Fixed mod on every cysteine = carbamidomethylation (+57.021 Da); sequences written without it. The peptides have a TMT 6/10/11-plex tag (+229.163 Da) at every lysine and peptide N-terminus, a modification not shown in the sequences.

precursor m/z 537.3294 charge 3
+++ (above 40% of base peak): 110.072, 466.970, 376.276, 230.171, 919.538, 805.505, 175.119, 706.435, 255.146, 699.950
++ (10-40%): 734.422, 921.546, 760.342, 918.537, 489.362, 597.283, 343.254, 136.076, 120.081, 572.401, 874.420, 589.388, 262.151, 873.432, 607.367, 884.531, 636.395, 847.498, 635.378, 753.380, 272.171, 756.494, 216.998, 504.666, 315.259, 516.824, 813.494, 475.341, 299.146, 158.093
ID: IILDEAHNVK
ID confidence: confident
Next best: none found
Mods: only the fixed ones | Calculated mass: 1608.9605 Da | Matched intensity: 28% | Cleavages seen: 6 of 9 | Protein's organism: Rattus norvegicus
Interpreted peaks: [(110.072, "immonium H"), (376.276, "y1"), (230.171, "whole tag"), (343.254, "b1"), (589.388, "y3"), (884.531, "b6"), (315.259, "a1"), (813.494, "b5"), (475.341, "y2")]

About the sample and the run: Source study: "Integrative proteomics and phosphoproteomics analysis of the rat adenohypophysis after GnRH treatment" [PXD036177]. The sample analysed here came from Rattus norvegicus. Protease for the digest: trypsin. Fragment spectra were generated by HCD and measured on Q Exactive HF.